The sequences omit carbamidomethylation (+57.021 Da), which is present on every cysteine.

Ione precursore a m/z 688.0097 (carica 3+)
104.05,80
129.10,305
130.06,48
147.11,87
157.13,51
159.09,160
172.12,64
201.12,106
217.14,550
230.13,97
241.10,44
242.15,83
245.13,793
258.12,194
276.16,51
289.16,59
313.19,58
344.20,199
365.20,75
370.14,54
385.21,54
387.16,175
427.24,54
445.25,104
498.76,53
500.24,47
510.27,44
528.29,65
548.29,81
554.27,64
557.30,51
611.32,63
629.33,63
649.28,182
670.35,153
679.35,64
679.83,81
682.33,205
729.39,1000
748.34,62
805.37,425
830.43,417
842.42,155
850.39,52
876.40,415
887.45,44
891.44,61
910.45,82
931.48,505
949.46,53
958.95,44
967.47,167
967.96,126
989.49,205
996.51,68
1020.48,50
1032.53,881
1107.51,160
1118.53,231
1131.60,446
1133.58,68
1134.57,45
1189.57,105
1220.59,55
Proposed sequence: KNELDEIISETKQEEEK (confidence 0.90)
Modified residues: none | Formula: C86H144N22O36 | Calculated monoisotopic mass: 2061.0114 Da | Bond coverage: 8 of 16 | Observed mass: 2061.007 Da | Order taken from the database: E3-I7, T11-E15
Peaks accounted for: y1-H2O 129.10, y1 147.11, y2 276.16, y9^2 554.27, precursor-NH3^3 682.33, b7 842.42, y7 891.44, y15^2 910.45, b16-H2O^2 949.46, y16-NH3^2 958.95, y16^2 967.47, y8 1020.48, y9 1107.51, y10 1220.59
Likely interfering peptide: MLVTTTPTIEGGR (2+, m/z 688.37): b2 245.13, y3 289.16, b3 344.20, b4 445.25, y7 729.39, y8 830.43, y9 931.48, y10 1032.53, y11 1131.60

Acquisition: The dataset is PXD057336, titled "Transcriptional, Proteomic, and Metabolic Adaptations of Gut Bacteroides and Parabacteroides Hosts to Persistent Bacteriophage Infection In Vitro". The enzyme used for digestion was trypsin. Which instrument and fragmentation? Orbitrap Exploris 480 and HCD.